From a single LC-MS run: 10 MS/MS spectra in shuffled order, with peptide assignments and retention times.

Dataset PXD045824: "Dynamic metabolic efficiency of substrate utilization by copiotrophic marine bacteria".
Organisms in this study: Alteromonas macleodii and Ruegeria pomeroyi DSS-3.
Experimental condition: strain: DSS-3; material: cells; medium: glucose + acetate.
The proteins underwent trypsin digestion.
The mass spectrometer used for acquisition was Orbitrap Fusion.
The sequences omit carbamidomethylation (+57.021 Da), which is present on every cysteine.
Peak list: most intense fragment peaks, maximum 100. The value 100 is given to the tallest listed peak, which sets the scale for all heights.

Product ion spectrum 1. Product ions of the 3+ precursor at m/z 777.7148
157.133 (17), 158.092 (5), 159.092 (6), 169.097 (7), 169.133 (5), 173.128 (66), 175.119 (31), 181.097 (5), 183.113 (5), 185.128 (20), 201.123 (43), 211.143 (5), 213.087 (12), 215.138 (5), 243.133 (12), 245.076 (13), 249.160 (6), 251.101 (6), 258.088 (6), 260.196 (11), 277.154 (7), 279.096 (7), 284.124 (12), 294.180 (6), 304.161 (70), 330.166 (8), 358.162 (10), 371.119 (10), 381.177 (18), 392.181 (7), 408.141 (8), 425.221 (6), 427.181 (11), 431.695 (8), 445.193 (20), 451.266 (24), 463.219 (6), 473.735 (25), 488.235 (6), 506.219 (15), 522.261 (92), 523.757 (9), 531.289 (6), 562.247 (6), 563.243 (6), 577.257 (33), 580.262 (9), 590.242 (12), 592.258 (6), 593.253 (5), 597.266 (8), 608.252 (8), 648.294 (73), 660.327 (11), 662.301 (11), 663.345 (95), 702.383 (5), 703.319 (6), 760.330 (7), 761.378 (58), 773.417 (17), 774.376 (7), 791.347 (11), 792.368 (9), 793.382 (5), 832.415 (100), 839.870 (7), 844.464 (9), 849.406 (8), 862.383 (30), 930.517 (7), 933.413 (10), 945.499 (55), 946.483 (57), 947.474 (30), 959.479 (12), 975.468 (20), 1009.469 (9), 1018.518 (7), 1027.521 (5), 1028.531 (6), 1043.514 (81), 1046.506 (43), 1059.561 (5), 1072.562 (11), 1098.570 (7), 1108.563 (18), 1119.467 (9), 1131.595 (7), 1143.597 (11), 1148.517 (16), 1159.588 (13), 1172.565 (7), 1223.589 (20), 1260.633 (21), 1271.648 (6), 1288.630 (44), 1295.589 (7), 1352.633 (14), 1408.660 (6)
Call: FGRWDEAIALEPPADPDLYR
Certainty: 0.99
Alternatives: nothing close
Explained peaks: 663.345 y5, 522.261 y9++, 1043.514 y9, 1288.630 b11, 1046.506 b9, 175.119 y1, 947.474 a8, 862.383 b7, 473.735 y8++, 451.266 y3, 1260.633 a11, 975.468 b8, 381.177 y6-NH3++, 1159.588 b10, 284.124 internal PAD, 662.301 b5, 791.347 b6, 523.757 b9++, 849.406 y7, 431.695 b7++, 392.181 internal DLY, 1131.595 a10, 1172.565 y10, 159.092 immonium W, 488.235 b8++, 593.253 internal PPADPD, 158.092 y1-NH3
Apparently also in the isolation window: SLEDYLAIAASDER (2+), giving 201.123 b2, 304.161 y2, 330.166 b3, 445.193 b4, 506.219 y4, 577.257 y5, 608.252 b5, 648.294 y6, 761.378 y7, 832.415 y8, 945.499 y9, 1108.563 y10, 1223.589 y11, 1352.633 y12
Elution time: 110.5 minutes

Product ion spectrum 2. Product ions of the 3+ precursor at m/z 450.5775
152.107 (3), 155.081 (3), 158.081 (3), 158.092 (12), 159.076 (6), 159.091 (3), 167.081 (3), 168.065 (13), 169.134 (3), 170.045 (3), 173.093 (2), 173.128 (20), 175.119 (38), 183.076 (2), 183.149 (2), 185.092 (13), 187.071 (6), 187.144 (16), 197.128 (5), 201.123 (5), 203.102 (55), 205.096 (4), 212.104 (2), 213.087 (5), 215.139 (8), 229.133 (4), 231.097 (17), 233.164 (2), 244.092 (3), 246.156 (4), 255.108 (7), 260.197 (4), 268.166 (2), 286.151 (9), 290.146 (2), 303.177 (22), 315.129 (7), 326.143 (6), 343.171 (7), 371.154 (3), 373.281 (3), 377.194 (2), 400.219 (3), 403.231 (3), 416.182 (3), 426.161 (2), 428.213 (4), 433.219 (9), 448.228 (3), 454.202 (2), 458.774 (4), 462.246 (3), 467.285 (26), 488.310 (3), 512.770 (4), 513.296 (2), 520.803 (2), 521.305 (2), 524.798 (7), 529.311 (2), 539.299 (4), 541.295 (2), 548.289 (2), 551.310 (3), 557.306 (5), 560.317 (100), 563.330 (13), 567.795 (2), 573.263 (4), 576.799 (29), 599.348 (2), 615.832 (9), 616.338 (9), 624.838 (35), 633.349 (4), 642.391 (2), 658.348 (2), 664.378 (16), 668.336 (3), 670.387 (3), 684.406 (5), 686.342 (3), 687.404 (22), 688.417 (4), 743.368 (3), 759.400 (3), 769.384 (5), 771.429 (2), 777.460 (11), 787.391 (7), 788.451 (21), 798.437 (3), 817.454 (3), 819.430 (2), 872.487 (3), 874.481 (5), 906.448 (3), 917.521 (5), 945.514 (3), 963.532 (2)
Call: TEADRLTIFGAR
Certainty: 0.99
Alternatives: nothing close
Explained peaks: 560.317 y10++, 203.102 a2, 175.119 y1, 624.838 y11++, 467.285 y8++, 303.177 y3, 231.097 b2, 664.378 y6, 563.330 y5, 158.092 y1-NH3, 777.460 y7, 616.338 y11-H2O++ isotope, 615.832 y11-H2O++, 286.151 y3-NH3, 433.219 y4-NH3, 524.798 y9++, 343.171 internal ADR, 787.391 b7, 159.076 internal AD-CO, 187.071 internal AD, 769.384 b7-H2O, 213.087 b2-H2O, 573.263 b5, 246.156 y2, 229.133 y2-NH3, 458.774 y8-NH3++, 205.096 internal FG, 686.342 b6, 551.310 y10-H2O++, 668.336 b6-H2O, 759.400 a7, 658.348 a6
Apparently also in the isolation window: LTAQDLLK (2+), giving 215.139 b2, 260.197 y2, 373.281 y3, 488.310 y4, 687.404 y6, 788.451 y7
Elution time: 77.4 minutes

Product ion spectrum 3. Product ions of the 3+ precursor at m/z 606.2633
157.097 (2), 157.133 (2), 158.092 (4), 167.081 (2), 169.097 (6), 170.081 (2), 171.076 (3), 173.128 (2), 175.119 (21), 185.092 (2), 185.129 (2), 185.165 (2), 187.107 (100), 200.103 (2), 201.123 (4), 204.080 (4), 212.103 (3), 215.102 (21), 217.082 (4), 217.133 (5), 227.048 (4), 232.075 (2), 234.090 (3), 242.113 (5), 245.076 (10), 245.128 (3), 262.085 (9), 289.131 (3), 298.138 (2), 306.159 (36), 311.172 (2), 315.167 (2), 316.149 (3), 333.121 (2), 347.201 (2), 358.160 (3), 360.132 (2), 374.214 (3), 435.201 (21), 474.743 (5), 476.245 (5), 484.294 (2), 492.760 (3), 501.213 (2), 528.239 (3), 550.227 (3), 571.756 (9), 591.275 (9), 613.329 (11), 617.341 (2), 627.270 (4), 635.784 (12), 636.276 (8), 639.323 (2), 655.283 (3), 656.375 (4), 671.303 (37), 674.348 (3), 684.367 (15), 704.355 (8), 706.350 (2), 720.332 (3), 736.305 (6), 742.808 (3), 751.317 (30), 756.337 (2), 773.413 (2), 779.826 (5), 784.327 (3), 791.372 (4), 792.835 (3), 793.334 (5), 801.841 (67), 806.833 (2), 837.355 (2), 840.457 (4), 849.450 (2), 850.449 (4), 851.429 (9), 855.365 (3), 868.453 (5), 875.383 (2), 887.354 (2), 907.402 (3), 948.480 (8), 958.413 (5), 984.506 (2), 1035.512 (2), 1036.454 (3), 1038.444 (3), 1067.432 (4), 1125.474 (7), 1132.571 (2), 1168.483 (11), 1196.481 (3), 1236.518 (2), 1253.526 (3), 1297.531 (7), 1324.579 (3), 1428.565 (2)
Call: DVTCAQSYRWDEMR
Certainty: 0.99
Alternatives: nothing close
Explained peaks: 187.107 a2, 801.841 y12++, 671.303 y10++, 306.159 y2, 751.317 y11++, 175.119 y1, 215.102 b2, 435.201 y3, 635.784 y9++, 245.076 internal DE, 262.085 internal TC, 571.756 y8++, 1125.474 y8-NH3, 736.305 y5, 793.334 y12-NH3++, 158.092 y1-NH3, 217.082 internal DE-CO, 201.123 internal VT, 627.270 y9-NH3++, 204.080 internal CA-CO, 550.227 y4, 234.090 internal TC-CO, 289.131 y2-NH3, 1253.526 y9-NH3, 1324.579 y10-NH3, 792.835 y12-H2O++, 1038.444 y7-NH3, 316.149 b3, 528.239 y7++, 742.808 y11-NH3++, 333.121 internal TCA, 298.138 b3-H2O, 875.383 y6-NH3, 232.075 internal CA, 200.103 internal AQ, 173.128 internal VT-CO, 501.213 y11+++, 360.132 internal CAQ
Elution time: 76.2 minutes

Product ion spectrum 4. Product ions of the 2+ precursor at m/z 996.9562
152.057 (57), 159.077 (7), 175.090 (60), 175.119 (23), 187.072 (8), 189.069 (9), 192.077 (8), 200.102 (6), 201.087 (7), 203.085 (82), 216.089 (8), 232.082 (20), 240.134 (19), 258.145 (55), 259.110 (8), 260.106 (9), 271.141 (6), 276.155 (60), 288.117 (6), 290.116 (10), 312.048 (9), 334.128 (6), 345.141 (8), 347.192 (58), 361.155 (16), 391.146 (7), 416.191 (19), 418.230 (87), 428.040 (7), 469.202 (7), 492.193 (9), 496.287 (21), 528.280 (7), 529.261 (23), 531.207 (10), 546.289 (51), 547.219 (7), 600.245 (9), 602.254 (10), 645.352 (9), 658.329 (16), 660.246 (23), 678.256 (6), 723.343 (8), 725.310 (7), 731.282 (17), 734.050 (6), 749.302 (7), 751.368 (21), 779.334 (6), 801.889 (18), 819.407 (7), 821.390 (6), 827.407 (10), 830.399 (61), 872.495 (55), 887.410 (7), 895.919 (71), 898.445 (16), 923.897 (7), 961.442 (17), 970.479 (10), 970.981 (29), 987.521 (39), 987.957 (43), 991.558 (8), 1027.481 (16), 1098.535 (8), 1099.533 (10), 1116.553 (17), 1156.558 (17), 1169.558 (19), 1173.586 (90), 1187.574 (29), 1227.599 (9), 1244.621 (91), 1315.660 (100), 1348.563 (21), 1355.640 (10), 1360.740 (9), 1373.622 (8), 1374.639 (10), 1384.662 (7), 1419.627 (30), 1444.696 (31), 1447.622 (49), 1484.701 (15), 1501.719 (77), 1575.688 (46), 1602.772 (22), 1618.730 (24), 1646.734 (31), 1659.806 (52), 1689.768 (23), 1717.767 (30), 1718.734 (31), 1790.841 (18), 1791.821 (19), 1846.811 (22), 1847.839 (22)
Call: AMMGTGEAAGEDRAVQAAEK
Certainty: 0.99
Alternatives: nothing close
Explained peaks: 1315.660 y13, 1244.621 y12, 1173.586 y11, 418.230 y4, 203.085 b2, 1501.719 y15, 895.919 y18++, 830.399 y17++, 175.090 a2, 276.155 y2, 347.192 y3, 872.495 y8, 258.145 y2-H2O, 1659.806 y17, 546.289 y5, 1447.622 b15, 1575.688 b16, 987.957 precursor-H2O++, 987.521 y9, 1444.696 y14, 1646.734 b17, 1419.627 a15, 1717.767 b18, 1618.730 a17, 529.261 y5-NH3, 660.246 b7-H2O, 1689.768 a18, 1846.811 b19, 1602.772 y16, 751.368 y15++, 1348.563 b14, 1790.841 y18, 801.889 y16++, 961.442 y19++, 731.282 b8-H2O, 1116.553 y10, 1156.558 y11-NH3, 658.329 y13++, 1484.701 y15-NH3, 1099.533 y10-NH3, 531.207 b6-H2O, 290.116 internal MGT, 189.069 internal MG, 645.352 y6, 492.193 b5, 1227.599 y12-NH3, 187.072 internal GE, 345.141 internal GTGE, 201.087 internal EA, 528.280 y5-H2O, 749.302 b8, 159.077 internal GT, 923.897 b19++, 887.410 y18-NH3++, 391.146 b4, 678.256 b7, 271.141 internal QAA, 779.334 b16-H2O++, 334.128 b3, 821.390 y17-H2O++, 288.117 internal TGE, 200.102 internal QA
Elution time: 59.1 minutes

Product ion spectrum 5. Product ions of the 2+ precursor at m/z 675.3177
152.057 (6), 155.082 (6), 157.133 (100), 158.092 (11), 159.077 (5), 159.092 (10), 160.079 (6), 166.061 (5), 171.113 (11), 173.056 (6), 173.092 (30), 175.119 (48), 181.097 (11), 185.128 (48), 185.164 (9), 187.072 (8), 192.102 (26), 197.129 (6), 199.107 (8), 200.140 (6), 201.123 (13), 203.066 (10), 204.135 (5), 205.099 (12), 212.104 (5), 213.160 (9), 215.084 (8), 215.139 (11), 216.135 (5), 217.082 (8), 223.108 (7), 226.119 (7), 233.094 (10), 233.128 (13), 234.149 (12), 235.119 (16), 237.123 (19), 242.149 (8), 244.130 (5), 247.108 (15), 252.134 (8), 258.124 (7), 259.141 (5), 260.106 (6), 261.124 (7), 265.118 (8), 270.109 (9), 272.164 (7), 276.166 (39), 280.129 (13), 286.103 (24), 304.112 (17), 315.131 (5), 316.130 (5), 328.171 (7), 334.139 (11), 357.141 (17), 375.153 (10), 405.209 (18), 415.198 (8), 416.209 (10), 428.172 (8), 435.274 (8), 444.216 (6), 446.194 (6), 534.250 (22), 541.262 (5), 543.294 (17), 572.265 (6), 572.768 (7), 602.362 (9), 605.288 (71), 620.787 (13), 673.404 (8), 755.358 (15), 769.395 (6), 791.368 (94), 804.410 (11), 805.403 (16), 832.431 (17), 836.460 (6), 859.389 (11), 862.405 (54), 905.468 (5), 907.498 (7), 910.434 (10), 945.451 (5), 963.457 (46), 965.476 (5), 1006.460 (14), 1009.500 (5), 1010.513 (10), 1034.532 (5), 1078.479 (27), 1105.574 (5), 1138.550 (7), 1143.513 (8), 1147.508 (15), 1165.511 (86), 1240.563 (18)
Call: ALSDTAWAEETR
Certainty: 0.99
Alternatives: nothing close
Explained peaks: 157.133 a2, 791.368 y6, 1165.511 y10, 605.288 y5, 862.405 y7, 175.119 y1, 185.128 b2, 963.457 y8, 276.166 y2, 173.092 internal TA, 1078.479 y9, 286.103 internal SDT-H2O, 534.250 y4, 405.209 y3, 304.112 internal SDT, 1147.508 y10-H2O, 201.123 internal LS, 158.092 y1-NH3, 159.092 immonium W, 203.066 internal SD, 375.153 internal SDTA, 217.082 internal DT, 258.124 internal AW, 155.082 internal TA-H2O, 259.141 y2-NH3, 541.262 b6-H2O
Elution time: 70.8 minutes

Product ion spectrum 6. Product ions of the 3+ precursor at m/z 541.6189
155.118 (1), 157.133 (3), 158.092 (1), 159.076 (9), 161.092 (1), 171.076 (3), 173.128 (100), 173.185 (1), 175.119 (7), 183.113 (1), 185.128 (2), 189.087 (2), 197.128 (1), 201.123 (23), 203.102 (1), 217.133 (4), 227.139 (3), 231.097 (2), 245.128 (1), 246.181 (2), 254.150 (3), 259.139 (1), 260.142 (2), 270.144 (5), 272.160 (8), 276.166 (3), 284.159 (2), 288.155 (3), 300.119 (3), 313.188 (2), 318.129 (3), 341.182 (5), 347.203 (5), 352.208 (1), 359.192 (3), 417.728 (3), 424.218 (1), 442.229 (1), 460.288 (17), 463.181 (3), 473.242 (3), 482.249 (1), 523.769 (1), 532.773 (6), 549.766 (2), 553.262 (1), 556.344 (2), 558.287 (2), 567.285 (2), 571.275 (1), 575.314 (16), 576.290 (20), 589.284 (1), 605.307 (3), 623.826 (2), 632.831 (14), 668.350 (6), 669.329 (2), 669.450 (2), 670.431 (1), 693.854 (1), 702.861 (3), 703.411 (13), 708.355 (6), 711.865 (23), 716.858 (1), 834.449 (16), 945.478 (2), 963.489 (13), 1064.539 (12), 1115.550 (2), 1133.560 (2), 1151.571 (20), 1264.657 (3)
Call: SLSALSTEMKDLATR
Certainty: 0.99
Alternatives: nothing close
Explained peaks: 173.128 a2, 201.123 b2, 711.865 y13++, 1151.571 y10, 576.290 y10++, 460.288 y4, 834.449 y7, 575.314 y5, 632.831 y11++, 963.489 y8, 703.411 y6, 1064.539 y9, 159.076 internal SA, 272.160 internal LSA, 175.119 y1, 532.773 y9++, 668.350 y12++, 270.144 b3-H2O, 341.182 b4-H2O, 347.203 y3, 300.119 internal STE-H2O, 702.861 y13-H2O++, 254.150 internal LSA-H2O, 157.133 internal AL-CO, 473.242 y8-H2O++, 1264.657 y11, 171.076 internal ST-H2O, 318.129 internal STE, 288.155 b3, 276.166 y2, 417.728 y7++, 359.192 b4, 231.097 internal TE, 185.128 internal AL, 567.285 y10-H2O++, 260.142 internal MK, 623.826 y11-H2O++, 558.287 y5-NH3, 945.478 y8-H2O, 1133.560 y10-H2O, 189.087 internal ST, 523.769 y9-H2O++, 482.249 y8++, 259.139 y2-NH3, 183.113 b2-H2O, 158.092 y1-NH3, 203.102 internal TE-CO, 352.208 y6++, 161.092 internal ST-CO
Elution time: 99.1 minutes

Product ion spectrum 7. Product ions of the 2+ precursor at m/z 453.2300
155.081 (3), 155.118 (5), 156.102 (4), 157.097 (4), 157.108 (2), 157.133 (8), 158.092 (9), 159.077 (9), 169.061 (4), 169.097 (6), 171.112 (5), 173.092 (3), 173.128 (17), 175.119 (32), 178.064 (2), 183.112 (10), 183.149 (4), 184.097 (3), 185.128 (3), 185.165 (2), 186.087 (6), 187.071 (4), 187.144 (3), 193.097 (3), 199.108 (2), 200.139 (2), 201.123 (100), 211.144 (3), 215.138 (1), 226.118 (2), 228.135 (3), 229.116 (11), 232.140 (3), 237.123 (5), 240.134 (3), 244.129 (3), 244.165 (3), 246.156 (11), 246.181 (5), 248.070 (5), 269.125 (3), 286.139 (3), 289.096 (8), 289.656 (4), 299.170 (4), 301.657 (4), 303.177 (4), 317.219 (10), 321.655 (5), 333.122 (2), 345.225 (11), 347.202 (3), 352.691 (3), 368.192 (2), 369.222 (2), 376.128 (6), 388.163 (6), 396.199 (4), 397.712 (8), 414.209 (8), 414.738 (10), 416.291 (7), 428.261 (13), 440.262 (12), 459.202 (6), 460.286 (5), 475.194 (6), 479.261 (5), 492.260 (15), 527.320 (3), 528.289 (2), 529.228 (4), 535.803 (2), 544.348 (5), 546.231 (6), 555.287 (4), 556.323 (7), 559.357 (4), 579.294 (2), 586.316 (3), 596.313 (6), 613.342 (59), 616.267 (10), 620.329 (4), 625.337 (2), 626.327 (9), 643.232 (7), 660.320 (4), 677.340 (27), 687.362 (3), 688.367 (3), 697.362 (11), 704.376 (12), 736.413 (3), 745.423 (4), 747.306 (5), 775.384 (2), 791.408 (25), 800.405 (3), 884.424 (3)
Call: DLGQM(ox)VAR
Certainty: 0.99
Alternatives: nothing close
Explained peaks: 201.123 a2, 613.342 y6-CH4SO, 175.119 y1, 677.340 y6, 492.260 y4, 428.261 y4-CH4SO, 246.156 y2, 229.116 b2, 345.225 y3, 158.092 y1-NH3, 556.323 y5-CH4SO, 299.170 internal LGQ, 286.139 b3, 333.122 internal GQM(ox), 157.108 y1-H2O
Apparently also in the isolation window: LSCQVAVK (2+), giving 246.181 y2, 317.219 y3, 544.348 y5, 704.376 y6, 791.408 y7
Elution time: 40.2 minutes

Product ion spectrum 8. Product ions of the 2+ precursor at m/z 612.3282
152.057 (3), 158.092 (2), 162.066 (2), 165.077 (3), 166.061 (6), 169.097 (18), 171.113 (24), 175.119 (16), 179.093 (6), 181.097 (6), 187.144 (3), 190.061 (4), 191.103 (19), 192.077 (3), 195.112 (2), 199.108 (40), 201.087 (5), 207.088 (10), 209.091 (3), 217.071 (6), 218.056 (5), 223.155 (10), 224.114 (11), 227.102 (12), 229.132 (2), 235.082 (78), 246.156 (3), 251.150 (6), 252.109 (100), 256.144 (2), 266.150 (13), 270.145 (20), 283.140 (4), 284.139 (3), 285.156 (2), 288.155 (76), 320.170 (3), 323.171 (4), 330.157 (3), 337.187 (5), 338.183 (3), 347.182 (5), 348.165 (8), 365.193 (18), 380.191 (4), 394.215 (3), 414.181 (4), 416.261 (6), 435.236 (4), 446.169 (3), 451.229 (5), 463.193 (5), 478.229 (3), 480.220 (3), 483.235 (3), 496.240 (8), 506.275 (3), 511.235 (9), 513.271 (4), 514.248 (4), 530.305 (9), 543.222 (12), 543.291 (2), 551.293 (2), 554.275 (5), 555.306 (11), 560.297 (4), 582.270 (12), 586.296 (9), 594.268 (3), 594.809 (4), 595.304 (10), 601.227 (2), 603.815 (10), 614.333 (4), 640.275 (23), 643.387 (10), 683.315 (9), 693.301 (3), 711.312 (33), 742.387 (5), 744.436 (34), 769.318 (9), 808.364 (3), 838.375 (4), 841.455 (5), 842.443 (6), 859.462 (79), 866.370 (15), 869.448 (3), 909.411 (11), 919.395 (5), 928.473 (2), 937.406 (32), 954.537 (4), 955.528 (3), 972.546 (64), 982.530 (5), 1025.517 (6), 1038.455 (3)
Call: NHIDTLNGLAR
Certainty: 0.99
Alternatives: nothing close
Explained peaks: 252.109 b2, 859.462 y8, 235.082 b2-NH3, 972.546 y9, 744.436 y7, 171.113 internal GL, 365.193 b3, 175.119 y1, 555.306 y10++, 224.114 a2, 603.815 precursor-NH3++, 643.387 y6, 223.155 internal HI-CO, 530.305 y5, 348.165 b3-NH3, 251.150 internal HI, 416.261 y4, 842.443 y8-NH3, 841.455 y8-H2O, 463.193 b4-NH3, 347.182 b3-H2O, 954.537 y9-H2O, 480.220 b4, 955.528 y9-NH3, 246.156 y2, 158.092 y1-NH3, 229.132 y2-NH3, 285.156 internal LNG
Apparently also in the isolation window: APPAGGMEPEPTA (2+), giving 169.097 b2, 191.103 y2, 266.150 b3, 288.155 y3, 337.187 b4, 451.229 b6, 514.248 y5, 582.270 b7, 711.312 b8, 808.364 b9, 937.406 b10
Elution time: 55.6 minutes

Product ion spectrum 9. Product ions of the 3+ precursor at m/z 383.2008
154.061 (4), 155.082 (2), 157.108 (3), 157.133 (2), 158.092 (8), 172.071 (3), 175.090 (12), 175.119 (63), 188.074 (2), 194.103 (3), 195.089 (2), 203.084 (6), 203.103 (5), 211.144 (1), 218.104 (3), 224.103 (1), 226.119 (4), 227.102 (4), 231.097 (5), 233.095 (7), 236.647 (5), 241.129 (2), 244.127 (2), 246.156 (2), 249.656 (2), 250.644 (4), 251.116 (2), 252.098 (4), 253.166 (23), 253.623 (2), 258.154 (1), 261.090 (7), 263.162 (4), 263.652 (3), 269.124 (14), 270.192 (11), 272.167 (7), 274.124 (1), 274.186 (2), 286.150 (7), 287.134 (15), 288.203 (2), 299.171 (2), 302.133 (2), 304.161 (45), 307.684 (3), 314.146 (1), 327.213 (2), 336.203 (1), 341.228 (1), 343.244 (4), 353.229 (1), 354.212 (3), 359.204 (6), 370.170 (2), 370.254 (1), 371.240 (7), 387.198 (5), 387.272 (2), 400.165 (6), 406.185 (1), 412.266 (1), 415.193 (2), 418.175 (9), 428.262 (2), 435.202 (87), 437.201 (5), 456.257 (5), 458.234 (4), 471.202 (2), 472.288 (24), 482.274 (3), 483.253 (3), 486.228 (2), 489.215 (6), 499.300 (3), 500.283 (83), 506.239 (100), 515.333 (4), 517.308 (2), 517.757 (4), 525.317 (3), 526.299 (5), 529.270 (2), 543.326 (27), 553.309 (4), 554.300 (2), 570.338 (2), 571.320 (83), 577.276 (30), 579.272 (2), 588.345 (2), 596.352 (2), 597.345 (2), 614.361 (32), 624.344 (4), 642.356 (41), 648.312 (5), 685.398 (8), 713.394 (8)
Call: IRTEAAAMER
Certainty: 0.99
Alternatives: nothing close
Explained peaks: 506.239 y4, 435.202 y3, 500.283 b4, 571.320 b5, 175.119 y1, 304.161 y2, 642.356 b6, 614.361 a6, 577.276 y5, 543.326 a5, 472.288 a4, 253.166 b2-NH3, 287.134 y2-NH3, 175.090 internal AM-CO, 270.192 b2, 418.175 y3-NH3, 713.394 b7, 158.092 y1-NH3, 685.398 a7, 371.240 b3, 261.090 internal ME, 286.150 y2-H2O, 233.095 internal ME-CO, 203.084 internal AM, 489.215 y4-NH3, 387.198 internal RTE, 203.103 internal TE-CO, 648.312 y6, 231.097 internal TE, 517.757 y9++, 250.644 b4++, 553.309 b5-H2O, 458.234 internal RTEA, 343.244 a3, 624.344 b6-H2O, 482.274 b4-H2O, 218.104 y3++, 354.212 b3-NH3, 483.253 b4-NH3, 157.108 y1-H2O, 253.623 y4++, 302.133 internal TEA, 274.124 internal AAM, 353.229 b3-H2O, 258.154 internal RT
Elution time: 36.7 minutes

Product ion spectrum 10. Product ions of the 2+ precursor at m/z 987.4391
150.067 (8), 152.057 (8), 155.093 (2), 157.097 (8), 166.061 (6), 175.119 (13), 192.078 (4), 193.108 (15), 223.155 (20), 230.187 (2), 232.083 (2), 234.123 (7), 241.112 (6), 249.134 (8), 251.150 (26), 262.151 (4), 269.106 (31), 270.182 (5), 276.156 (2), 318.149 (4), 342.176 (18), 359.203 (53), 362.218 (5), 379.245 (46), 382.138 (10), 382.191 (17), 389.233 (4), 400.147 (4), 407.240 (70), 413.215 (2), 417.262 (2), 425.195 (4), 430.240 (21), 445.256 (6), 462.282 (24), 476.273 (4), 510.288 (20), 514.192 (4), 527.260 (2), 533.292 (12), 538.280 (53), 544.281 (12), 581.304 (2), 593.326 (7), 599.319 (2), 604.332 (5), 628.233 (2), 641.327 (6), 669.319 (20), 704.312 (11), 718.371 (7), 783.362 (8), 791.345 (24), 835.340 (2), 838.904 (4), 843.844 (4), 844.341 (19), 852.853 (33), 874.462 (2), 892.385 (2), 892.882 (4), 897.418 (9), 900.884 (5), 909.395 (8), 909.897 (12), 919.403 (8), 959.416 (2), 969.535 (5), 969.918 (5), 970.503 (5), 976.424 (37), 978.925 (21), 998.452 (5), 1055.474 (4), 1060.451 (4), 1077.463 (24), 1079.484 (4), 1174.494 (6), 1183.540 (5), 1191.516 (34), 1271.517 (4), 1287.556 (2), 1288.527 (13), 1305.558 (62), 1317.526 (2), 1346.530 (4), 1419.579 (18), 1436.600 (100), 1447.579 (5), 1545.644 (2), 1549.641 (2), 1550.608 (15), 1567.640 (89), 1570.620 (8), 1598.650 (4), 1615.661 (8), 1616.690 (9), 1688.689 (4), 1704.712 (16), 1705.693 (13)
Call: GVLHMMNNTGQSCNAPSR
Certainty: 0.99
Alternatives: nothing close
Explained peaks: 1436.600 y13, 1567.640 y14, 407.240 b4, 1305.558 y12, 538.280 b5, 359.203 y3, 379.245 a4, 976.424 y9, 1191.516 y11, 852.853 y15++, 269.106 internal HM, 251.150 internal LH, 791.345 y7, 978.925 precursor-NH3++, 430.240 y4, 669.319 b6, 510.288 a5, 223.155 internal LH-CO, 844.341 y15-NH3++, 342.176 y3-NH3, 1419.579 y13-NH3, 382.191 internal LHM, 1704.712 y15, 1550.608 y14-NH3, 1288.527 y12-NH3, 175.119 y1, 909.897 y16++ isotope, 544.281 y5, 704.312 y6, 919.403 y8, 783.362 b7, 909.395 y16++, 1615.661 b15, 157.097 b2, 241.112 internal HM-CO, 1174.494 y11-NH3, 641.327 a6, 1183.540 b11, 270.182 b3, 900.884 y16-NH3++, 998.452 b9, 1055.474 b10, 843.844 y15-H2O++, 514.192 internal HMMN, 1060.451 y10-NH3, 389.233 b4-H2O, 400.147 internal HMM, 262.151 y2, 1598.650 b15-NH3, 413.215 y4-NH3, 527.260 y5-NH3, 1549.641 y14-H2O, 1287.556 y12-H2O
Elution time: 55.1 minutes